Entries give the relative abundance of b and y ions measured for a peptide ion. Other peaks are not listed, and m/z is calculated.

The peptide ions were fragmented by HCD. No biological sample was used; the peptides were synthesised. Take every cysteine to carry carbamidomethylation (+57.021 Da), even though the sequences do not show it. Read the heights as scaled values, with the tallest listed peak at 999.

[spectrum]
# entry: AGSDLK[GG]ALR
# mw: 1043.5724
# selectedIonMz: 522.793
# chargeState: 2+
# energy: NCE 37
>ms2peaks
* 601.3780 : 999 y4
* 359.2401 : 879 y3
* 714.4621 : 699 y5
* 175.1190 : 460 y1
* 829.4890 : 440 y6
* 916.5211 : 310 y7
* 129.0659 : 270 b2
* 973.5425 : 270 y8
* 288.2030 : 250 y2
* 331.1248 : 140 b4
* 216.0979 : 110 b3
* 357.7347 : 90 y5++

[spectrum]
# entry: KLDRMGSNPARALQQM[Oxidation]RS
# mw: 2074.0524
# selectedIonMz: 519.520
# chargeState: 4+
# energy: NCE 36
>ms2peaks
* 649.6597 : 999 y17+++
* 611.9651 : 382 y16+++
* 587.3115 : 250 y10++
* 644.3329 : 118 y11++
* 573.6227 : 103 y15+++
* 106.0499 : 59 y1
* 391.8767 : 44 y10+++
* 451.7293 : 44 b8++
* 537.2449 : 44 y4
* 538.7851 : 44 y9++
* 605.3102 : 44 b16+++
* 262.1510 : 29 y2
* 503.2665 : 29 y8++
* 513.6122 : 29 b14+++
* 649.3433 : 29 b12++
* 665.3035 : 29 y5
* 705.8854 : 29 b13++
* 716.3597 : 29 y13++
* 394.7078 : 15 b7++
* 687.8489 : 15 y12++
* 769.9146 : 15 b14++
* 781.8799 : 15 y14++

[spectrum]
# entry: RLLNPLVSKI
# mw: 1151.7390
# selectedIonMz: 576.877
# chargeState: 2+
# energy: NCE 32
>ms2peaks
* 806.5247 : 999 b7
* 497.3195 : 829 b4
* 707.4563 : 619 b6
* 893.5567 : 539 b8
* 347.2289 : 320 y3
* 260.1969 : 280 y2
* 297.6897 : 250 b5++
* 354.2318 : 120 b6++
* 446.2973 : 70 y4
* 1021.6517 : 50 b9
* 383.2765 : 40 b3
* 403.7660 : 40 b7++
* 447.2820 : 40 b8++
* 656.4341 : 40 y6
* 594.3722 : 30 b5
* 132.1019 : 20 y1
* 511.3295 : 20 b9++
* 270.1924 : 10 b2

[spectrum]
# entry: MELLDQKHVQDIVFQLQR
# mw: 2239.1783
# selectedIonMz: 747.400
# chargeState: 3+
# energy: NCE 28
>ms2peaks
* 261.0904 : 999 b2
* 877.4708 : 749 y14++
* 990.5549 : 749 y16++
* 934.0129 : 714 y15++
* 691.3886 : 571 y5
* 790.4570 : 535 y6
* 374.1744 : 500 b3
* 669.3295 : 428 b11++
* 1018.5680 : 285 y8
* 1146.6266 : 285 y9
* 725.8716 : 214 b12++
* 819.9573 : 214 y13++
* 903.5411 : 214 y7
* 1055.0762 : 214 y17++
* 544.3202 : 178 y4
* 775.4058 : 178 b13++
* 611.8161 : 143 b10++
* 691.8806 : 143 y11++
* 755.9281 : 143 y12++
* 416.2616 : 107 y3
* 498.2526 : 107 b8++
* 547.7868 : 107 b9++
* 1245.6949 : 107 y10
* 1382.7539 : 107 y11
* 175.1190 : 71 y1
* 487.2585 : 71 b4
* 623.3511 : 71 y10++
* 1094.5663 : 71 b9
* 303.1775 : 36 y2
* 602.2854 : 36 b5
* 912.9693 : 36 b15++

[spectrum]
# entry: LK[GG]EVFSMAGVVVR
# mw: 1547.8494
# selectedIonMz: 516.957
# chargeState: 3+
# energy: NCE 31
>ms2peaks
* 529.3456 : 999 y5
* 600.3828 : 679 y6
* 818.4553 : 380 y8
* 373.2558 : 260 y3
* 731.4233 : 210 y7
* 472.3242 : 140 y4
* 584.3402 : 100 b4
* 949.4811 : 100 b7
* 175.1190 : 80 y1
* 274.1874 : 70 y2
* 356.2292 : 40 b2
* 409.7240 : 40 b6++
* 300.6950 : 30 y6++
* 485.2718 : 30 b3
* 1077.5398 : 30 b9
* 236.6657 : 20 y4++
* 366.2080 : 20 b5++
* 510.7628 : 10 b8++

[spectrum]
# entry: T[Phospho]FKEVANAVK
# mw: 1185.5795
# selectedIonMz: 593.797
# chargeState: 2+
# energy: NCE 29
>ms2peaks
* 730.4094 : 999 y7
* 147.1128 : 529 y1
* 601.3668 : 260 y6
* 1005.5728 : 250 y9
* 502.2984 : 240 y5
* 858.5043 : 230 y8
* 429.7558 : 220 y8++
* 246.1812 : 140 y2
* 431.2613 : 120 y4
* 317.2183 : 90 y3

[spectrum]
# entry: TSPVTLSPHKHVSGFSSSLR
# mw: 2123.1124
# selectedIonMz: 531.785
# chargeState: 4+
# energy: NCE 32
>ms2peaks
* 870.4630 : 999 y16++
* 549.2991 : 841 y5
* 189.0870 : 757 b2
* 840.4210 : 725 y8
* 646.0181 : 652 y18+++
* 462.2671 : 589 y4
* 719.8811 : 494 y13++
* 753.3890 : 379 y7
* 580.6444 : 368 y16+++
* 763.3972 : 358 y14++
* 480.2565 : 337 y13+++
* 375.2350 : 263 y3
* 920.4836 : 263 b9
* 613.6672 : 252 y17+++
* 1076.5483 : 242 y10
* 671.3547 : 231 y12++
* 819.9391 : 221 y15++
* 939.4894 : 221 y9
* 919.9972 : 210 y17++
* 175.1190 : 179 y1
* 538.7778 : 168 y10++
* 696.3675 : 147 y6
* 602.8253 : 126 y11++
* 686.3719 : 105 b7
* 509.2672 : 95 y14+++
* 288.2030 : 84 y2
* 783.4247 : 84 b8
* 275.1532 : 74 y5++
* 447.9056 : 74 y12+++
* 675.0288 : 63 y19+++
* 1204.6433 : 63 y11
* 599.3399 : 53 b6
* 348.6874 : 32 y6++
* 385.2082 : 32 b4
* 231.6372 : 21 y4++
* 486.2558 : 21 b5
* 546.9619 : 21 y15+++

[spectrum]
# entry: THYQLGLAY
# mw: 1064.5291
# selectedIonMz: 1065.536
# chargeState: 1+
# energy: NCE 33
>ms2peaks
* 239.1139 : 999 b2
* 402.1772 : 839 b3
* 530.2358 : 529 b4
* 700.3413 : 270 b6
* 643.3198 : 170 b5
* 813.4254 : 130 b7
* 884.4625 : 60 b8
* 253.1183 : 30 y2
* 964.4887 : 20 y8
* 182.0812 : 10 y1

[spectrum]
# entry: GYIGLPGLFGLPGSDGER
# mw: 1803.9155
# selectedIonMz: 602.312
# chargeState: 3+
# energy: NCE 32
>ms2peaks
* 717.3162 : 999 y7
* 359.1617 : 250 y7++
* 361.1830 : 200 y3
* 887.4218 : 140 y9
* 221.0921 : 130 b2
* 651.3279 : 130 y13++
* 391.1976 : 110 b4
* 175.1190 : 100 y1
* 1034.4901 : 90 y10
* 602.8015 : 80 y12++
* 620.2634 : 80 y6
* 975.5298 : 70 b10
* 504.2816 : 50 b5
* 334.1761 : 40 b3
* 771.4399 : 40 b8
* 830.4003 : 40 y8
* 563.2420 : 30 y5
* 658.3559 : 20 b7
* 707.8699 : 20 y14++
* 1204.5957 : 20 y12
* 1301.6484 : 10 y13

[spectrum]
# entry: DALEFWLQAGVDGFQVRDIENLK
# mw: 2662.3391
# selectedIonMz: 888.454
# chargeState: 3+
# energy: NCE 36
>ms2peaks
* 300.1554 : 999 b3
* 187.0713 : 762 b2
* 951.5076 : 736 y17++
* 429.1980 : 710 b4
* 830.9363 : 710 y15++
* 795.4177 : 631 y14++
* 147.1128 : 552 y1
* 659.8593 : 500 y11++
* 894.9656 : 473 y16++
* 374.2398 : 368 y3
* 576.2664 : 342 b5
* 1044.5472 : 342 y18++
* 260.1969 : 289 y2
* 1118.0814 : 263 y19++
* 762.3457 : 237 b6
* 887.4945 : 210 y7
* 1318.7114 : 210 y11
* 616.3665 : 184 y5
* 717.3728 : 184 y12++
* 503.2824 : 158 y4
* 766.9070 : 105 y13++
* 875.4298 : 105 b7
* 1182.6028 : 105 y20++
* 731.3934 : 79 y6
* 1114.6215 : 79 y9
* 986.5629 : 53 y8
* 1433.7383 : 53 y12